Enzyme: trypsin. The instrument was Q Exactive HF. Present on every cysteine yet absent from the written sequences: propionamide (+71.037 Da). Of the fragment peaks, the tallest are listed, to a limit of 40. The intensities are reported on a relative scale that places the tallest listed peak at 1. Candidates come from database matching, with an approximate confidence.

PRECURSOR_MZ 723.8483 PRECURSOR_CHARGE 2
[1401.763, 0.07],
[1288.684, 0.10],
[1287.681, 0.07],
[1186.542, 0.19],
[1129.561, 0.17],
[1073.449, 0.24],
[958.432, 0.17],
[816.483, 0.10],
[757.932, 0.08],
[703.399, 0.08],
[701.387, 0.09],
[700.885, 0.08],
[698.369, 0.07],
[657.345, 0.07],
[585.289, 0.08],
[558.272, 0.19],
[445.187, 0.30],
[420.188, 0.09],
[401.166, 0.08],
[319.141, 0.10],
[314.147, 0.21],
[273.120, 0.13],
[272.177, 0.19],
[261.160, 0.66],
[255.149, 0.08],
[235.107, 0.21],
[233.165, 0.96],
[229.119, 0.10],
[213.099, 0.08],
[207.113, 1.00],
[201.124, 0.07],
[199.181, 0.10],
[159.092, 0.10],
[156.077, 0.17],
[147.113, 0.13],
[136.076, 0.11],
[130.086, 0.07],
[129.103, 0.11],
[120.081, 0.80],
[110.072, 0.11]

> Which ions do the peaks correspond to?
mz,ion
156.077,y1 +H
213.099,y2 +G
314.147,y3 +T
445.187,y4 +M
558.272,y5 +I
657.345,y6 +V
958.432,y9 +GDE
1073.449,y10 +D
1186.542,y11 +L
261.160,b2 +FL
233.165,a2
201.124,internal LD-CO
229.119,internal LD
401.166,internal LDGD
110.072,imm. H
120.081,imm. F

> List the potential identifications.
FLLDGDEVIMTGH - firm, 99%

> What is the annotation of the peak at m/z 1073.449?
The m/z 1073.449 peak is y10, meaning the last 10 residues (DGDEVIMTGH), charge 1+.

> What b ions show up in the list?
b2.